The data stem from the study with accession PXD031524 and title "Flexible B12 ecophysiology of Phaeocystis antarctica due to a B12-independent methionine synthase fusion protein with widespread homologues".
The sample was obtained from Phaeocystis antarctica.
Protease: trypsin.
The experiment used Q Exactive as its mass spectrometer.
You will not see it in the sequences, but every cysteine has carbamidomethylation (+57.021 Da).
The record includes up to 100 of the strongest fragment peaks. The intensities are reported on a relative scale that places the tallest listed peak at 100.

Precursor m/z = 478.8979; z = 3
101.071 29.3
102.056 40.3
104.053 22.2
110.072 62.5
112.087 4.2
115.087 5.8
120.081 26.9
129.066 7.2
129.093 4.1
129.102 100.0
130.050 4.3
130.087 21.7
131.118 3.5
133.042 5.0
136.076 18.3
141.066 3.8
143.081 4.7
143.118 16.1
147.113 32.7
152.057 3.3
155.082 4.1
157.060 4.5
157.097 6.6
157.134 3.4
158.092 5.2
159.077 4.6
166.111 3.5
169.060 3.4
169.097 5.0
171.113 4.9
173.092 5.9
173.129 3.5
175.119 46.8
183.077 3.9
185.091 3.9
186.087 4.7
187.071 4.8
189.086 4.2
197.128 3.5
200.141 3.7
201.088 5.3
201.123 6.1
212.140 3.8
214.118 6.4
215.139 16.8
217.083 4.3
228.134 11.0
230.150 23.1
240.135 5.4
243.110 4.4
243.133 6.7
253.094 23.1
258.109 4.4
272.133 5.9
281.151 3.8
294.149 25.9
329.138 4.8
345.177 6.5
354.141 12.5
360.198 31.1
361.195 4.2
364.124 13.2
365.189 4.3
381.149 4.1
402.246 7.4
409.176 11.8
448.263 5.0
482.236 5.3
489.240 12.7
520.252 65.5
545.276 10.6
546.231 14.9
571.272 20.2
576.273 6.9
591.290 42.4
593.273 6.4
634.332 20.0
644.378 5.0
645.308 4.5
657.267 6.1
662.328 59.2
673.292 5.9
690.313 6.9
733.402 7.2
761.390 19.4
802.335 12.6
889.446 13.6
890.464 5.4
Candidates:
1. RFTDAAVQHDM[Oxidation]K	99%
Mods: oxidation on M11
Molecular formula: C60H95N19O20S
Calculated mass: 1433.6721 Da
Matched intensity: 56%
Backbone bonds with an ion: 8 of 11
From protein: Uncharacterized protein (PANT1444_LOCUS8548, A0A7S0EII7)
Protein positions: 118-129
Taxon: Phaeocystis antarctica
Measured neutral mass: 1433.672 Da
Order taken from the database: R1-D4
What each peak is: y1 +K 147.113, y2 +M[Oxidation] 294.149, y3 +D 409.176, y4 +H 546.231, b4 520.252, b5 +A 591.290, b6 +A 662.328, b7 +V 761.390, b8 +Q 889.446, b10²⁺ +HD 571.272, y1-H2O 129.102, y1-NH3 130.087, y2-CH4SO 230.150, y3-CH4SO 345.177, y4-CH4SO 482.236, y5-NH3 657.267, y5-NH3²⁺ 329.138, a6 634.332, a7 733.402, internal DAA 258.109, imm(Q) 101.071, imm(M) 104.053, imm(H) 110.072, imm(R-NH3) 112.087, imm(F) 120.081